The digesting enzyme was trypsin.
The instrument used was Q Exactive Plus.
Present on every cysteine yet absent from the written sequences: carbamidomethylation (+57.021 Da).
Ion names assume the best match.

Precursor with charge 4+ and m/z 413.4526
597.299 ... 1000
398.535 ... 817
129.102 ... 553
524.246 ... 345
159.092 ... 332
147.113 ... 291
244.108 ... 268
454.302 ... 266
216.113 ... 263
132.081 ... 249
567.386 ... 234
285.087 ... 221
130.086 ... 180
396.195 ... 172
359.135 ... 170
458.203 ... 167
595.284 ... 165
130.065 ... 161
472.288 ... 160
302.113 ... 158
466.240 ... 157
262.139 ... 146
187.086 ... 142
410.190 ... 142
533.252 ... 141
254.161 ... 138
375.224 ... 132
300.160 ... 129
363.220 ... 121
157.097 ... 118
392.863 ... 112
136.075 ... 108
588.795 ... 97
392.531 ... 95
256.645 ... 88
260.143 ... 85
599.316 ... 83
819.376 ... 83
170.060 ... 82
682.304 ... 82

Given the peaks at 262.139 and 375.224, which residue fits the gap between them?
Gap of 113.085 observed, consistent with residue mass 113.084 for leucine or isoleucine (L/I).

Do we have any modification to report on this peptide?
Negative.

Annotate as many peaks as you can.
129.102 -> a2, 130.086 -> y1-NH3, 147.113 -> y1, 157.097 -> b2, 159.092 -> imm. W, 216.113 -> int(GW-CO), 244.108 -> int(GW), 254.161 -> int(PR), 256.645 -> y4^2, 262.139 -> y2, 300.160 -> y5^2, 302.113 -> int(WD), 359.135 -> int(GWD), 375.224 -> y3, 396.195 -> b7-NH3^2, 398.535 -> y10^3, 458.203 -> b4, 466.240 -> int(DPRP), 595.284 -> int(PRPDE), 597.299 -> y10^2, 599.316 -> y5

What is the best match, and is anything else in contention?
VGWDPRPDESHLDK, 99%

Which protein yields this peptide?
Aminopeptidase (NEZAVI_LOCUS7688, A0A9P0MPH8), residues 729 to 742.

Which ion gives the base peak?
m/z 597.299 = y10^2; the last 10 residues (PRPDESHLDK), charge 2+.

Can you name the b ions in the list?
b2 and b4.